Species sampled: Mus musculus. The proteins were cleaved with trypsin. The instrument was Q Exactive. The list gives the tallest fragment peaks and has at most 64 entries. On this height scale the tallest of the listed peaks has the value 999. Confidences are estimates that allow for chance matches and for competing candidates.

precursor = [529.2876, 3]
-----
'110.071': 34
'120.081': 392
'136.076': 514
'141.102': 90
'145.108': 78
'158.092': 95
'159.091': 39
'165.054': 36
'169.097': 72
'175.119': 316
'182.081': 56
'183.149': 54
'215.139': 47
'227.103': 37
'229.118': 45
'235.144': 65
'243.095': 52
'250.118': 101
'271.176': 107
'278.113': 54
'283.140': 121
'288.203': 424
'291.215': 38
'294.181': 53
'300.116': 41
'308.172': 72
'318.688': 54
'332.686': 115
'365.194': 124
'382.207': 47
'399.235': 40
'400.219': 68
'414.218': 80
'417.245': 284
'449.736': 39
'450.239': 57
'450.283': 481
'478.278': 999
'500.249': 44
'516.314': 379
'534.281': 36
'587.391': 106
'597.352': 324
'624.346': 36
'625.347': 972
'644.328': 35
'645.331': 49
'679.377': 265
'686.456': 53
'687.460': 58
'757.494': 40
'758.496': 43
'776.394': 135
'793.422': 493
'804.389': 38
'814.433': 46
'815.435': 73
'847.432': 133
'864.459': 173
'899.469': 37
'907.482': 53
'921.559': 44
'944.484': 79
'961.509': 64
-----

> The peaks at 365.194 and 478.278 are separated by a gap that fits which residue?
That is a gap of 113.084, so it matches leucine or isoleucine (L/I) (residue mass 113.084).

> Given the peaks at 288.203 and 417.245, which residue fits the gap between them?
The observed gap, 129.042, agrees with the residue mass of glutamate (E), 129.043.

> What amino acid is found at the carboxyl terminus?
Residue: arginine (R).

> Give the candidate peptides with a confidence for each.
[iTRAQ4plex]-YGLFPANYVELR - 99%

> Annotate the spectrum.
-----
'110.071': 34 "?"
'120.081': 392 "imm F"
'136.076': 514 "imm Y"
'141.102': 90 "int. PA-CO"
'145.108': 78 "cleaved tag"
'158.092': 95 "y1-NH3+"
'159.091': 39 "?"
'165.054': 36 "?"
'169.097': 72 "int. PA"
'175.119': 316 "y1+"
'182.081': 56 "?"
'183.149': 54 "?"
'215.139': 47 "?"
'227.103': 37 "?"
'229.118': 45 "int. VE"
'235.144': 65 "?"
'243.095': 52 "?"
'250.118': 101 "int. NY-CO"
'271.176': 107 "y2-NH3+"
'278.113': 54 "int. NY"
'283.140': 121 "int. PAN"
'288.203': 424 "y2+"
'291.215': 38 "?"
'294.181': 53 "?"
'300.116': 41 "?"
'308.172': 72 "b1+"
'318.688': 54 "?"
'332.686': 115 "?"
'365.194': 124 "b2+"
'382.207': 47 "?"
'399.235': 40 "y3-H2O+"
'400.219': 68 "y3-NH3+"
'414.218': 80 "?"
'417.245': 284 "y3+"
'449.736': 39 "?"
'450.239': 57 "?"
'450.283': 481 "a3+"
'478.278': 999 "b3+"
'500.249': 44 "?"
'516.314': 379 "y4+"
'534.281': 36 "?"
'587.391': 106 "?"
'597.352': 324 "a4+"
'624.346': 36 "?"
'625.347': 972 "b4+"
'644.328': 35 "?"
'645.331': 49 "?"
'679.377': 265 "y5+"
'686.456': 53 "?"
'687.460': 58 "?"
'757.494': 40 "?"
'758.496': 43 "?"
'776.394': 135 "y6-NH3+"
'793.422': 493 "?"
'804.389': 38 "?"
'814.433': 46 "?"
'815.435': 73 "?"
'847.432': 133 "y7-NH3+"
'864.459': 173 "y7+"
'899.469': 37 "?"
'907.482': 53 "b7+"
'921.559': 44 "?"
'944.484': 79 "y8-NH3+"
'961.509': 64 "y8+"
-----

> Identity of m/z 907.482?
m/z: 907.482 | Ion: b7+ | Description: the first 7 residues (YGLFPAN), charge 1+